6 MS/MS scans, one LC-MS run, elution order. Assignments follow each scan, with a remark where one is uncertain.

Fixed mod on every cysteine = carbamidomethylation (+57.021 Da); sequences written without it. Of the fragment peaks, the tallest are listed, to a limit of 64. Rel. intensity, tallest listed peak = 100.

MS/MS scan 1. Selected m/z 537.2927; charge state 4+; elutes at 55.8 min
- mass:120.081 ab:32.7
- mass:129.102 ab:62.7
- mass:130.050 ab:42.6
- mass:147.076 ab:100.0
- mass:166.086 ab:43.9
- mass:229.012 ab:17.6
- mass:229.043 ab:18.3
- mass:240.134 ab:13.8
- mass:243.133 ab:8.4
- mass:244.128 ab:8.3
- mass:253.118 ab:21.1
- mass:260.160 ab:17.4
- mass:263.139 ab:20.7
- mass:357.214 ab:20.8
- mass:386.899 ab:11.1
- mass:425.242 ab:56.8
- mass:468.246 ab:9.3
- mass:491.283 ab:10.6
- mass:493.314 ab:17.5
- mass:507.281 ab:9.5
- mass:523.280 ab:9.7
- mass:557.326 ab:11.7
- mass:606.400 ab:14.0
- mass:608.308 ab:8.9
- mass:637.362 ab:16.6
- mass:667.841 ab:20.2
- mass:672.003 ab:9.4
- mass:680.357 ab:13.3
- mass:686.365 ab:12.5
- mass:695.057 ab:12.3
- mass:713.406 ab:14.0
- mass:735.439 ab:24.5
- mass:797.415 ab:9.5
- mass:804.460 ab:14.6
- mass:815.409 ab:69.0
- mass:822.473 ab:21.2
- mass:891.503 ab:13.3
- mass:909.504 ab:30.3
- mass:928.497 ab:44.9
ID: KQLQEELAEHQVPVEKLQ [90%]
Source protein: Microtubule-actin cross-linking factor 1, isoforms 1/2/3/4/5 (MACF1, Q9UPN3); Protein positions: 4045-4062; Order not fixed by the main ion series: K1-E5, E6-Q11, P13-K16
Peak assignments:
- mass:120.081 ab:32.7 label:b2-H2O++
- mass:129.102 ab:62.7 label:?
- mass:130.050 ab:42.6 label:y1-NH3
- mass:147.076 ab:100.0 label:y1
- mass:166.086 ab:43.9 label:?
- mass:229.012 ab:17.6 label:?
- mass:229.043 ab:18.3 label:?
- mass:240.134 ab:13.8 label:b2-NH3
- mass:243.133 ab:8.4 label:y2-NH3
- mass:244.128 ab:8.3 label:?
- mass:253.118 ab:21.1 label:?
- mass:260.160 ab:17.4 label:y2
- mass:263.139 ab:20.7 label:?
- mass:357.214 ab:20.8 label:y6++
- mass:386.899 ab:11.1 label:?
- mass:425.242 ab:56.8 label:int VPVE
- mass:468.246 ab:9.3 label:?
- mass:491.283 ab:10.6 label:?
- mass:493.314 ab:17.5 label:?
- mass:507.281 ab:9.5 label:y13+++
- mass:523.280 ab:9.7 label:?
- mass:557.326 ab:11.7 label:?
- mass:606.400 ab:14.0 label:?
- mass:608.308 ab:8.9 label:?
- mass:637.362 ab:16.6 label:?
- mass:667.841 ab:20.2 label:b11++
- mass:672.003 ab:9.4 label:?
- mass:680.357 ab:13.3 label:?
- mass:686.365 ab:12.5 label:?
- mass:695.057 ab:12.3 label:?
- mass:713.406 ab:14.0 label:y6
- mass:735.439 ab:24.5 label:?
- mass:797.415 ab:9.5 label:?
- mass:804.460 ab:14.6 label:?
- mass:815.409 ab:69.0 label:?
- mass:822.473 ab:21.2 label:?
- mass:891.503 ab:13.3 label:?
- mass:909.504 ab:30.3 label:?
- mass:928.497 ab:44.9 label:?

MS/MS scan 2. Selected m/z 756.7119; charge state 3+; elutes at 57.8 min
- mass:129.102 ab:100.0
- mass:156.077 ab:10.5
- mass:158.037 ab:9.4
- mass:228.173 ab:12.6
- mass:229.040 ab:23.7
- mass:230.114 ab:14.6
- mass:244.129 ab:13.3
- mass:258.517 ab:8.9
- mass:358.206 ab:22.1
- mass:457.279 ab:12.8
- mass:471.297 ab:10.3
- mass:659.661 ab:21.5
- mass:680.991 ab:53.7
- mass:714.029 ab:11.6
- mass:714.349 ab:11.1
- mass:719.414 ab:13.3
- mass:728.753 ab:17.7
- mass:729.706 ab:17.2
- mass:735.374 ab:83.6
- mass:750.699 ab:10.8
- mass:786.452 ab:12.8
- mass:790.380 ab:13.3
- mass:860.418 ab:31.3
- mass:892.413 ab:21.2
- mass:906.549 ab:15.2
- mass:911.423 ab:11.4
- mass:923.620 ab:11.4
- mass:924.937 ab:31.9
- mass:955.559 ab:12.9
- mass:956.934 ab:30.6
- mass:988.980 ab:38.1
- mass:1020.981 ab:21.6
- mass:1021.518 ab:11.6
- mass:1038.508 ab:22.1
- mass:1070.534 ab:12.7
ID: KVKEGM[Oxidation]NIVEAMERFGSRNG [75%]; else KVKEGMNIVEAM[Oxidation]ERFGSRNG [15%]
Same sequence; the site is what is uncertain.
Source protein: Peptidyl-prolyl cis-trans isomerase A (PPIA, P62937); Protein positions: 131-150
Peak assignments (first sequence):
- mass:129.102 ab:100.0 label:?
- mass:156.077 ab:10.5 label:?
- mass:158.037 ab:9.4 label:?
- mass:228.173 ab:12.6 label:b2
- mass:229.040 ab:23.7 label:?
- mass:230.114 ab:14.6 label:?
- mass:244.129 ab:13.3 label:?
- mass:258.517 ab:8.9 label:?
- mass:358.206 ab:22.1 label:?
- mass:457.279 ab:12.8 label:?
- mass:471.297 ab:10.3 label:?
- mass:659.661 ab:21.5 label:?
- mass:680.991 ab:53.7 label:y18+++
- mass:714.029 ab:11.6 label:?
- mass:714.349 ab:11.1 label:?
- mass:719.414 ab:13.3 label:?
- mass:728.753 ab:17.7 label:?
- mass:729.706 ab:17.2 label:?
- mass:735.374 ab:83.6 label:precursor-CH4SO+++
- mass:750.699 ab:10.8 label:precursor-H2O+++
- mass:786.452 ab:12.8 label:?
- mass:790.380 ab:13.3 label:y14++
- mass:860.418 ab:31.3 label:y16-CH4SO++
- mass:892.413 ab:21.2 label:y16++
- mass:906.549 ab:15.2 label:?
- mass:911.423 ab:11.4 label:?
- mass:923.620 ab:11.4 label:?
- mass:924.937 ab:31.9 label:y17-CH4SO++
- mass:955.559 ab:12.9 label:?
- mass:956.934 ab:30.6 label:y17++
- mass:988.980 ab:38.1 label:y18-CH4SO++
- mass:1020.981 ab:21.6 label:y18++
- mass:1021.518 ab:11.6 label:?
- mass:1038.508 ab:22.1 label:?
- mass:1070.534 ab:12.7 label:y19++

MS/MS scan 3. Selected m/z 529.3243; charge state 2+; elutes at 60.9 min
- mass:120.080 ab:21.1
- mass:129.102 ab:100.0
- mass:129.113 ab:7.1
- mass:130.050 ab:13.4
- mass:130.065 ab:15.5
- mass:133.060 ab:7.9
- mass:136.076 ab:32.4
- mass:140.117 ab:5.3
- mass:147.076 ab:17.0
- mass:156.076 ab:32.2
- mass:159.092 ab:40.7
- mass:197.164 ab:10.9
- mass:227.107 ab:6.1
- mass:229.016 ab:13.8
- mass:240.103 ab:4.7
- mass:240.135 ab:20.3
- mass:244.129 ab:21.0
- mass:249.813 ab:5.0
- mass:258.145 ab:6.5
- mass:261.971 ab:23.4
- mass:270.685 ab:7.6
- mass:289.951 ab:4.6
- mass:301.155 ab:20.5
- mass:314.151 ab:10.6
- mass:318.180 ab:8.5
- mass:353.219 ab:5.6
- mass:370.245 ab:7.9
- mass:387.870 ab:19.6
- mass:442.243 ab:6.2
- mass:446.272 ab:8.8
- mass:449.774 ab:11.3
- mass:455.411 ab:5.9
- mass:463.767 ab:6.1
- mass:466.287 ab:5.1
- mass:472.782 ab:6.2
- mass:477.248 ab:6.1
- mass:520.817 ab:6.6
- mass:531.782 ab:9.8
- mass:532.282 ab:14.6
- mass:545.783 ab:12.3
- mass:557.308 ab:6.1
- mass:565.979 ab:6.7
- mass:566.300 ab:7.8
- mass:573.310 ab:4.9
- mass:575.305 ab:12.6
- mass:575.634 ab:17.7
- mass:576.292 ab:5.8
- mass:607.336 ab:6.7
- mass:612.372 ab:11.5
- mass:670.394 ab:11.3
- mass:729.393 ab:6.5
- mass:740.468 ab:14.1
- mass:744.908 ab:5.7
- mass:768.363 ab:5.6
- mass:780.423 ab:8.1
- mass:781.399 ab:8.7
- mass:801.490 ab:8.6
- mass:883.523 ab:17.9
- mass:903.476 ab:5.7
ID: KQLLEKWL [80%]
Peak assignments:
- mass:120.080 ab:21.1 label:?
- mass:129.102 ab:100.0 label:?
- mass:129.113 ab:7.1 label:?
- mass:130.050 ab:13.4 label:?
- mass:130.065 ab:15.5 label:?
- mass:133.060 ab:7.9 label:?
- mass:136.076 ab:32.4 label:?
- mass:140.117 ab:5.3 label:?
- mass:147.076 ab:17.0 label:?
- mass:156.076 ab:32.2 label:?
- mass:159.092 ab:40.7 label:immonium W
- mass:197.164 ab:10.9 label:?
- mass:227.107 ab:6.1 label:?
- mass:229.016 ab:13.8 label:?
- mass:240.103 ab:4.7 label:?
- mass:240.135 ab:20.3 label:b2-NH3
- mass:244.129 ab:21.0 label:?
- mass:249.813 ab:5.0 label:?
- mass:258.145 ab:6.5 label:?
- mass:261.971 ab:23.4 label:?
- mass:270.685 ab:7.6 label:?
- mass:289.951 ab:4.6 label:?
- mass:301.155 ab:20.5 label:?
- mass:314.151 ab:10.6 label:?
- mass:318.180 ab:8.5 label:y2
- mass:353.219 ab:5.6 label:b3-NH3
- mass:370.245 ab:7.9 label:b3
- mass:387.870 ab:19.6 label:?
- mass:442.243 ab:6.2 label:?
- mass:446.272 ab:8.8 label:y3
- mass:449.774 ab:11.3 label:?
- mass:455.411 ab:5.9 label:?
- mass:463.767 ab:6.1 label:?
- mass:466.287 ab:5.1 label:?
- mass:472.782 ab:6.2 label:?
- mass:477.248 ab:6.1 label:?
- mass:520.817 ab:6.6 label:precursor-NH3++
- mass:531.782 ab:9.8 label:?
- mass:532.282 ab:14.6 label:?
- mass:545.783 ab:12.3 label:?
- mass:557.308 ab:6.1 label:y4-H2O
- mass:565.979 ab:6.7 label:?
- mass:566.300 ab:7.8 label:?
- mass:573.310 ab:4.9 label:?
- mass:575.305 ab:12.6 label:?
- mass:575.634 ab:17.7 label:?
- mass:576.292 ab:5.8 label:?
- mass:607.336 ab:6.7 label:?
- mass:612.372 ab:11.5 label:b5
- mass:670.394 ab:11.3 label:y5-H2O
- mass:729.393 ab:6.5 label:?
- mass:740.468 ab:14.1 label:b6
- mass:744.908 ab:5.7 label:?
- mass:768.363 ab:5.6 label:?
- mass:780.423 ab:8.1 label:?
- mass:781.399 ab:8.7 label:?
- mass:801.490 ab:8.6 label:y6
- mass:883.523 ab:17.9 label:?
- mass:903.476 ab:5.7 label:?

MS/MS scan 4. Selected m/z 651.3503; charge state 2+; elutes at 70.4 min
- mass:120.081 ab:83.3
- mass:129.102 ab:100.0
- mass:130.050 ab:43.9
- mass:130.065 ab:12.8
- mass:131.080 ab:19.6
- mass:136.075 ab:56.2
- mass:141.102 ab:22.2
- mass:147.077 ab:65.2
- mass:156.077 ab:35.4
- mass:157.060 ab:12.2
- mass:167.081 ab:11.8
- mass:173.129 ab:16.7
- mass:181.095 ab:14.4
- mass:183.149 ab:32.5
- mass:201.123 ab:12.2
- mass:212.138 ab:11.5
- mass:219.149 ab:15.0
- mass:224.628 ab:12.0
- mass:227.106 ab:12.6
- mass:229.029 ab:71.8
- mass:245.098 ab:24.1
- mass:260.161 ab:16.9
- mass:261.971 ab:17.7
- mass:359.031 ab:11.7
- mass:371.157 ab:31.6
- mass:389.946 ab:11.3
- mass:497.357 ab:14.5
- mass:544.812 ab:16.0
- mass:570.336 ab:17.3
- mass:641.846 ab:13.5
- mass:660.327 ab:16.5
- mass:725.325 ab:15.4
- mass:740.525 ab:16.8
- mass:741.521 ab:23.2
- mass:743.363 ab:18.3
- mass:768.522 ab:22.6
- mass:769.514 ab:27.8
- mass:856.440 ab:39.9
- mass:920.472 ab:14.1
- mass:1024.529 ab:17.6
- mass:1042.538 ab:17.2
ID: KQLEDELVSLQ [90%]
Source protein: Tropomyosin alpha-1 chain (TPM1, P09493); Protein positions: 37-47; Order not fixed by the main ion series: K1-E6, V8-S9
Peak assignments:
- mass:120.081 ab:83.3 label:?
- mass:129.102 ab:100.0 label:?
- mass:130.050 ab:43.9 label:y1-NH3
- mass:130.065 ab:12.8 label:?
- mass:131.080 ab:19.6 label:?
- mass:136.075 ab:56.2 label:?
- mass:141.102 ab:22.2 label:?
- mass:147.077 ab:65.2 label:y1
- mass:156.077 ab:35.4 label:?
- mass:157.060 ab:12.2 label:?
- mass:167.081 ab:11.8 label:?
- mass:173.129 ab:16.7 label:?
- mass:181.095 ab:14.4 label:?
- mass:183.149 ab:32.5 label:?
- mass:201.123 ab:12.2 label:?
- mass:212.138 ab:11.5 label:?
- mass:219.149 ab:15.0 label:?
- mass:224.628 ab:12.0 label:?
- mass:227.106 ab:12.6 label:?
- mass:229.029 ab:71.8 label:?
- mass:245.098 ab:24.1 label:?
- mass:260.161 ab:16.9 label:y2
- mass:261.971 ab:17.7 label:?
- mass:359.031 ab:11.7 label:?
- mass:371.157 ab:31.6 label:?
- mass:389.946 ab:11.3 label:?
- mass:497.357 ab:14.5 label:?
- mass:544.812 ab:16.0 label:?
- mass:570.336 ab:17.3 label:?
- mass:641.846 ab:13.5 label:?
- mass:660.327 ab:16.5 label:?
- mass:725.325 ab:15.4 label:?
- mass:740.525 ab:16.8 label:?
- mass:741.521 ab:23.2 label:?
- mass:743.363 ab:18.3 label:b6
- mass:768.522 ab:22.6 label:?
- mass:769.514 ab:27.8 label:?
- mass:856.440 ab:39.9 label:b7
- mass:920.472 ab:14.1 label:?
- mass:1024.529 ab:17.6 label:b9-H2O
- mass:1042.538 ab:17.2 label:b9

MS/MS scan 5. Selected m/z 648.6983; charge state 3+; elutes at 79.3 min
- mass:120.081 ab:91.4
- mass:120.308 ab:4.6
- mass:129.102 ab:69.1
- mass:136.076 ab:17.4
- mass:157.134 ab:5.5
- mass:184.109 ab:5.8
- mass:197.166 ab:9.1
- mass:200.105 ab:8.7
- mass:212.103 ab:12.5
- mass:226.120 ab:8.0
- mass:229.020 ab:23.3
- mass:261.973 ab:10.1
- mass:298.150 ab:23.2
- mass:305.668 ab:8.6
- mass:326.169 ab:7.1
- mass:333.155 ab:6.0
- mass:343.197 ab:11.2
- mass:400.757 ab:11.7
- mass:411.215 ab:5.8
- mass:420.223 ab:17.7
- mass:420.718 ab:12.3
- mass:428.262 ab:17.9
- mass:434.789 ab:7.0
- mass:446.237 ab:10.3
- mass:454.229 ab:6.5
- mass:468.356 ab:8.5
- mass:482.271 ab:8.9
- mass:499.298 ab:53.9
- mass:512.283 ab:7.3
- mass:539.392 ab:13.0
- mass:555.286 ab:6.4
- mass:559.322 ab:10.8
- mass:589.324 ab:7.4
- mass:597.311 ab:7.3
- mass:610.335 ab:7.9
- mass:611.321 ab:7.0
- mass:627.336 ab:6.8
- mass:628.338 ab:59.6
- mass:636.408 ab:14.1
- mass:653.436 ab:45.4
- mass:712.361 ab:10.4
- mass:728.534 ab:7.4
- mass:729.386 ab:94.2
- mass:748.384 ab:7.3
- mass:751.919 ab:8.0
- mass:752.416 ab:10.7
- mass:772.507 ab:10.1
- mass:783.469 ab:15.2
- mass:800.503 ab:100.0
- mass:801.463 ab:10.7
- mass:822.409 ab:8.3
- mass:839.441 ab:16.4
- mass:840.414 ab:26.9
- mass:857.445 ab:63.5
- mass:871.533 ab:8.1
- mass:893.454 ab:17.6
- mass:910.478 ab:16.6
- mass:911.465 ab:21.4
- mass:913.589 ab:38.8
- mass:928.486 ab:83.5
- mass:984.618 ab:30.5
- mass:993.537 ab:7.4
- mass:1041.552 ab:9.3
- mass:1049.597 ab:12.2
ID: KKPIQEPEVPQIDVPNL [50%]
Peak assignments:
- mass:120.081 ab:91.4 label:?
- mass:120.308 ab:4.6 label:?
- mass:129.102 ab:69.1 label:b2++
- mass:136.076 ab:17.4 label:?
- mass:157.134 ab:5.5 label:?
- mass:184.109 ab:5.8 label:?
- mass:197.166 ab:9.1 label:?
- mass:200.105 ab:8.7 label:?
- mass:212.103 ab:12.5 label:?
- mass:226.120 ab:8.0 label:?
- mass:229.020 ab:23.3 label:?
- mass:261.973 ab:10.1 label:?
- mass:298.150 ab:23.2 label:?
- mass:305.668 ab:8.6 label:?
- mass:326.169 ab:7.1 label:y3-NH3
- mass:333.155 ab:6.0 label:?
- mass:343.197 ab:11.2 label:y3
- mass:400.757 ab:11.7 label:?
- mass:411.215 ab:5.8 label:?
- mass:420.223 ab:17.7 label:?
- mass:420.718 ab:12.3 label:?
- mass:428.262 ab:17.9 label:?
- mass:434.789 ab:7.0 label:?
- mass:446.237 ab:10.3 label:?
- mass:454.229 ab:6.5 label:?
- mass:468.356 ab:8.5 label:?
- mass:482.271 ab:8.9 label:?
- mass:499.298 ab:53.9 label:?
- mass:512.283 ab:7.3 label:?
- mass:539.392 ab:13.0 label:?
- mass:555.286 ab:6.4 label:?
- mass:559.322 ab:10.8 label:?
- mass:589.324 ab:7.4 label:?
- mass:597.311 ab:7.3 label:?
- mass:610.335 ab:7.9 label:?
- mass:611.321 ab:7.0 label:?
- mass:627.336 ab:6.8 label:?
- mass:628.338 ab:59.6 label:?
- mass:636.408 ab:14.1 label:?
- mass:653.436 ab:45.4 label:?
- mass:712.361 ab:10.4 label:?
- mass:728.534 ab:7.4 label:?
- mass:729.386 ab:94.2 label:?
- mass:748.384 ab:7.3 label:?
- mass:751.919 ab:8.0 label:b13++
- mass:752.416 ab:10.7 label:b13++ M+1
- mass:772.507 ab:10.1 label:?
- mass:783.469 ab:15.2 label:?
- mass:800.503 ab:100.0 label:?
- mass:801.463 ab:10.7 label:?
- mass:822.409 ab:8.3 label:?
- mass:839.441 ab:16.4 label:?
- mass:840.414 ab:26.9 label:?
- mass:857.445 ab:63.5 label:?
- mass:871.533 ab:8.1 label:?
- mass:893.454 ab:17.6 label:?
- mass:910.478 ab:16.6 label:?
- mass:911.465 ab:21.4 label:?
- mass:913.589 ab:38.8 label:?
- mass:928.486 ab:83.5 label:?
- mass:984.618 ab:30.5 label:?
- mass:993.537 ab:7.4 label:?
- mass:1041.552 ab:9.3 label:?
- mass:1049.597 ab:12.2 label:b9

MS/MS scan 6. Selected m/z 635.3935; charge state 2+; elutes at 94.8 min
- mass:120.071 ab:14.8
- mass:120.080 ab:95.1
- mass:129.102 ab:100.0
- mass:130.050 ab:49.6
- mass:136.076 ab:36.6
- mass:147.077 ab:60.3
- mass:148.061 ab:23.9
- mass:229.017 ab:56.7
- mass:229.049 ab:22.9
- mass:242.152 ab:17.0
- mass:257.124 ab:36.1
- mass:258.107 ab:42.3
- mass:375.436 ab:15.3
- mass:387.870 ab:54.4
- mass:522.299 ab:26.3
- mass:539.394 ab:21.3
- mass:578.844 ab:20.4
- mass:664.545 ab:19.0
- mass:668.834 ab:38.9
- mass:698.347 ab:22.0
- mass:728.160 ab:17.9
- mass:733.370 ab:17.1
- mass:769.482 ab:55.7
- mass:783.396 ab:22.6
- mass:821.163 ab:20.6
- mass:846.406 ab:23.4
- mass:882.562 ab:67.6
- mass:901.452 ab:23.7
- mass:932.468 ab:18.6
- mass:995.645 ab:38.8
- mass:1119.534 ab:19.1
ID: KLLAITELLQQ [99%]
Source protein: Ras GTPase-activating protein 1 (RASA1, P20936); Protein positions: 1025-1035; Order not fixed by the main ion series: K1-I5, T6-E7
Peak assignments:
- mass:120.071 ab:14.8 label:?
- mass:120.080 ab:95.1 label:?
- mass:129.102 ab:100.0 label:?
- mass:130.050 ab:49.6 label:y1-NH3
- mass:136.076 ab:36.6 label:?
- mass:147.077 ab:60.3 label:y1
- mass:148.061 ab:23.9 label:?
- mass:229.017 ab:56.7 label:?
- mass:229.049 ab:22.9 label:?
- mass:242.152 ab:17.0 label:?
- mass:257.124 ab:36.1 label:y2-H2O
- mass:258.107 ab:42.3 label:y2-NH3
- mass:375.436 ab:15.3 label:?
- mass:387.870 ab:54.4 label:?
- mass:522.299 ab:26.3 label:?
- mass:539.394 ab:21.3 label:b5
- mass:578.844 ab:20.4 label:?
- mass:664.545 ab:19.0 label:?
- mass:668.834 ab:38.9 label:?
- mass:698.347 ab:22.0 label:?
- mass:728.160 ab:17.9 label:?
- mass:733.370 ab:17.1 label:?
- mass:769.482 ab:55.7 label:b7
- mass:783.396 ab:22.6 label:?
- mass:821.163 ab:20.6 label:?
- mass:846.406 ab:23.4 label:?
- mass:882.562 ab:67.6 label:b8
- mass:901.452 ab:23.7 label:?
- mass:932.468 ab:18.6 label:?
- mass:995.645 ab:38.8 label:b9
- mass:1119.534 ab:19.1 label:?

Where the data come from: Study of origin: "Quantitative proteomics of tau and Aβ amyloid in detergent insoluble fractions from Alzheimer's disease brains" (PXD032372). The biological material was derived from Homo sapiens. Protease for the digest: Lys-N. Acquired on Orbitrap Eclipse with HCD.